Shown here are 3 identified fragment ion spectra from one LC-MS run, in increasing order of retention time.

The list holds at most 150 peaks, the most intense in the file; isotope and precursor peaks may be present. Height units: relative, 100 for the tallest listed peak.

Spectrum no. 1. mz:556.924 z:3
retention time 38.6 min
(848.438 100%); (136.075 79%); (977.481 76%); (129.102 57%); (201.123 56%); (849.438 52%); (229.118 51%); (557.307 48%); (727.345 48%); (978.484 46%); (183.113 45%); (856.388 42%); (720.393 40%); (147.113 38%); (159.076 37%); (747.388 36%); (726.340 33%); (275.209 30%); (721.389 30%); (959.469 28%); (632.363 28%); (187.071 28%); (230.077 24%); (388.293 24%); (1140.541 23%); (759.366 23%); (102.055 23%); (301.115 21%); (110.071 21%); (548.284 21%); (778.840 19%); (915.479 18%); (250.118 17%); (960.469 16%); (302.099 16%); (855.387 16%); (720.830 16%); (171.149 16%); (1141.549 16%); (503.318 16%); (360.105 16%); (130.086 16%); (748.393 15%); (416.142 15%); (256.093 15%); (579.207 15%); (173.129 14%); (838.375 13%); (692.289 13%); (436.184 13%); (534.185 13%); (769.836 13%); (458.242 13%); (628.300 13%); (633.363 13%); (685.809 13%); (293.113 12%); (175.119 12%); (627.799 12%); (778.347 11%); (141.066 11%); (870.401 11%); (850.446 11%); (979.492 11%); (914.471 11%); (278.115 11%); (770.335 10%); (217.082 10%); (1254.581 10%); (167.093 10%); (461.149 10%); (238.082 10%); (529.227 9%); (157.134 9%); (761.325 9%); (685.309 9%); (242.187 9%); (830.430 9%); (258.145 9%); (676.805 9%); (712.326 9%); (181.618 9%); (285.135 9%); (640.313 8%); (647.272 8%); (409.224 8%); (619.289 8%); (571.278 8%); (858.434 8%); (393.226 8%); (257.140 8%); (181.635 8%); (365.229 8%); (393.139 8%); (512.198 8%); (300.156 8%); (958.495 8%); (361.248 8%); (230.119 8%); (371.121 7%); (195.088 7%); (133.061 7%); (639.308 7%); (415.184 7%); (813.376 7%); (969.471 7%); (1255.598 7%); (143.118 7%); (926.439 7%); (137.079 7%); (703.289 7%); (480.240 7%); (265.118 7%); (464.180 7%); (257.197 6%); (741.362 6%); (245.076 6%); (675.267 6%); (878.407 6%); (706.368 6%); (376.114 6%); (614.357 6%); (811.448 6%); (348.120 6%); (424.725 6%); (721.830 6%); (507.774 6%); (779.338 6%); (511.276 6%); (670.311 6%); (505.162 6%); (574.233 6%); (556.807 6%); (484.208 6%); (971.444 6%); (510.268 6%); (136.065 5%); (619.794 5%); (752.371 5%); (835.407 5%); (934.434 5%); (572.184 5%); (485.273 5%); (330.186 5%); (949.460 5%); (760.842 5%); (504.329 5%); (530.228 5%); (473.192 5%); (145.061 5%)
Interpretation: LDADNYETDEDLKK
Probability correct: 99%
PTMs: none | Monoisotopic mass: 1667.7526 Da | Intensity explained: 59% | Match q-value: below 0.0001
Identified fragments:
ion	m/z
y7	848.44
Imm-Y	136.08
y8	977.48
y1-H2O	129.10
a2	201.12
y7+i	849.44
b2	229.12
y8+i	978.48
y1	147.11
internal-DA-CO	159.08
y6	747.39
y2	275.21
y8-H2O	959.47
y5	632.36
internal-DA	187.07
internal-DN	230.08
y3	388.29
y9	1140.54
Imm-E	102.06
internal-ADN	301.12
internal-NY-CO	250.12
y8-H2O+i	960.47
internal-DAD	302.10
y12(2+)	720.83
y9+i	1141.55
y4	503.32
internal-DED	360.11
y1-NH3	130.09
y6+i	748.39
internal-DADN	416.14
b6	692.29
y13-NH3(2+)	769.84
y10(2+)+i	628.30
y5+i	633.36
y11(2+)+i	685.81
internal-YE	293.11
y10(2+)	627.80
y13(2+)	778.35
y7+2i	850.45
y8+2i	979.49
internal-NY	278.12
y13-NH3(2+)+i	770.34
internal-TD	217.08
y10	1254.58
internal-TDED	461.15
b5	529.23
y11(2+)	685.31
internal-LK	242.19
y7-H2O	830.43
y11-NH3(2+)	676.81
y10-NH3(2+)	619.29
internal-DNY	393.14
b5-NH3	512.20
b3	300.16
b2+i	230.12
b4	415.18
Imm-Y+i	137.08
y8-H2O(2+)	480.24
internal-YE-CO	265.12
internal-ADNY	464.18
y2-H2O	257.20
internal-DE	245.08
b6-NH3	675.27
y5-H2O	614.36
y7(2+)	424.73
y10-NH3(2+)+i	619.79
b5+i	530.23
internal-DEDL	473.19

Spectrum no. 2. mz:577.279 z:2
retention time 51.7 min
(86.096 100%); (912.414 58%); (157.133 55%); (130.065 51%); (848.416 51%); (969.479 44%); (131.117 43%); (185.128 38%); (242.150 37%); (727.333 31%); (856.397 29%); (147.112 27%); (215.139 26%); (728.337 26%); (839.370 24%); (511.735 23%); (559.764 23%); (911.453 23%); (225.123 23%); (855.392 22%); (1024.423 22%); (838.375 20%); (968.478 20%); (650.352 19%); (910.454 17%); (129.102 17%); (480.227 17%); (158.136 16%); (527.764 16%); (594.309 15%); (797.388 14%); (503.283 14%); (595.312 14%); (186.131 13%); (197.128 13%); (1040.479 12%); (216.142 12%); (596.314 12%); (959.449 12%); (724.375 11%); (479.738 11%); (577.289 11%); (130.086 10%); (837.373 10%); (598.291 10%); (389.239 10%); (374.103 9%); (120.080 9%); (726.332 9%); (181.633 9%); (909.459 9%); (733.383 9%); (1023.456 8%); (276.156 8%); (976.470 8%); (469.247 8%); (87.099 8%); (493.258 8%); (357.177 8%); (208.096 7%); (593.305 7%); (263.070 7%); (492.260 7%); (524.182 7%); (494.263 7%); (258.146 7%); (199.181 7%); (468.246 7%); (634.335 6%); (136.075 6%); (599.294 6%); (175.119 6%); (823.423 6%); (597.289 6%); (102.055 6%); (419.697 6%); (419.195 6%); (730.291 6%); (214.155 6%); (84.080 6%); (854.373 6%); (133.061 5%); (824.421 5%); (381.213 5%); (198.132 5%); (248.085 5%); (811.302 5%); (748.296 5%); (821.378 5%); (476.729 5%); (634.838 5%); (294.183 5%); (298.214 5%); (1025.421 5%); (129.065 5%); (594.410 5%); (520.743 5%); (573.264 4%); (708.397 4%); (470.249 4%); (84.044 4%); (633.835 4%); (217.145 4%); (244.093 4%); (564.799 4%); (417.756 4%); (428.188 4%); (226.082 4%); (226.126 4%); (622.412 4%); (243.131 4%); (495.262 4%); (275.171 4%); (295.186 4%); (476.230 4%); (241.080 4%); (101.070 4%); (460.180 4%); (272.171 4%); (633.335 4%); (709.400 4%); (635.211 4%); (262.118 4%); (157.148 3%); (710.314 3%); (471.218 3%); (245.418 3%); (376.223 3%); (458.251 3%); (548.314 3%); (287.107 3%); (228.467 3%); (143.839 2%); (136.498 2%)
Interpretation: LQDM[Oxidation]FNLEK
Probability correct: 99%
PTMs: oxidation on M4 | Monoisotopic mass: 1152.5485 Da | Intensity explained: 32% | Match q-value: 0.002
Identified fragments:
ion	m/z
Imm-L/I	86.10
y7	912.41
y7-CH4SO	848.42
b2	242.15
y1	147.11
y8-H2O(2+)	511.74
b2-NH3	225.12
y5	650.35
y1-H2O	129.10
y6	797.39
y4	503.28
y8	1040.48
y1-NH3	130.09
y3	389.24
Imm-F	120.08
y2	276.16
y8-CH4SO	976.47
Imm-L/I+i	87.10
b3	357.18
internal-DM[Oxidation]FN	524.18
y2-H2O	258.15
Imm-E	102.06
a2	214.16
Imm-K-NH3	84.08
b6-NH3	748.30
y8(2+)	520.74
Imm-E-H2O	84.04
b2-NH3+i	226.13
Imm-Q	101.07

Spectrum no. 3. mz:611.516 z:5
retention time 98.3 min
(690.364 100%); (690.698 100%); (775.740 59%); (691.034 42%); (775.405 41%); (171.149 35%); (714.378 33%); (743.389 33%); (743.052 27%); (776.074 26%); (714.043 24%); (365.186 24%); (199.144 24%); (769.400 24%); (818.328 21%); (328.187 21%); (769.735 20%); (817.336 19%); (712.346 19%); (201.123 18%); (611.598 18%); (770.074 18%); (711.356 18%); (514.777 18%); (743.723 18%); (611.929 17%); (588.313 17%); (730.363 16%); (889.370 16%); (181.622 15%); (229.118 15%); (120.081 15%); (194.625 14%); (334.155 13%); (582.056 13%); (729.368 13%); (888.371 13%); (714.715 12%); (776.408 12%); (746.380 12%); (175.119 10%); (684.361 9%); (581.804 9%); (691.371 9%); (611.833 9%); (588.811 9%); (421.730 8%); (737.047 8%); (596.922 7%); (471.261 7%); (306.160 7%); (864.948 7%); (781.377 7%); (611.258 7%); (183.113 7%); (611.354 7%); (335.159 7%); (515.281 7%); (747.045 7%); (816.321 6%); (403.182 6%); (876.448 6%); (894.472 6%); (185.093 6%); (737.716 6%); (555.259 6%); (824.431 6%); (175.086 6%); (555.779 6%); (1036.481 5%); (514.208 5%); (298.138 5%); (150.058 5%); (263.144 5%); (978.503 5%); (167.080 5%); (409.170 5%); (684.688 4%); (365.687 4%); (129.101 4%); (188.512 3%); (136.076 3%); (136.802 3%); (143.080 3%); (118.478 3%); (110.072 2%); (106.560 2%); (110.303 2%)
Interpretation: VVEVSTDPSAPSRPVDELFSVIPEDGRR
Probability correct: 99%
PTMs: none | Monoisotopic mass: 3052.5465 Da | Intensity explained: 68% | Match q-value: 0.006
Identified fragments:
ion	m/z
y18(3+)	690.36
y18(3+)+i	690.70
y21(3+)+i	775.74
y18(3+)+2i	691.03
y21(3+)	775.41
a2	171.15
y19(3+)+i	714.38
y20(3+)+i	743.39
y20(3+)	743.05
y21(3+)+2i	776.07
y19(3+)	714.04
y6(2+)	365.19
b2	199.14
b3	328.19
b7-H2O	712.35
internal-VE-CO	201.12
y6-H2O	711.36
y9(2+)	514.78
y20(3+)+2i	743.72
y10(2+)	588.31
b7	730.36
internal-VE	229.12
Imm-F	120.08
y3(2+)	194.63
y6	729.37
y19(3+)+2i	714.72
y21(3+)+3i	776.41
y1	175.12
y18(3+)+3i	691.37
y10(2+)+i	588.81
y7(2+)	421.73
y8(2+)	471.26
y15(2+)	864.95
y9(2+)+i	515.28
internal-VSTD	403.18
y24(3+)	876.45
internal-PS	185.09
y7-H2O	824.43
internal-PS-H2O	167.08
y6(2+)+i	365.69

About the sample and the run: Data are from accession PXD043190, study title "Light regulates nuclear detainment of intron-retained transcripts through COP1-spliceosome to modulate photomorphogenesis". Organism of origin: Arabidopsis thaliana. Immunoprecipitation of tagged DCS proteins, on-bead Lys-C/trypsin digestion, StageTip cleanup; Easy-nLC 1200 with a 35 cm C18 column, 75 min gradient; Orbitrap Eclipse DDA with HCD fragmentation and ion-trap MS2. Experimental condition: genotype: DCS2 overexpression (YFP tag); treatment: immunoprecipitation bait DCS2 (YFP tag). The protein sample was treated with trypsin for digestion. Ions fragmented via HCD.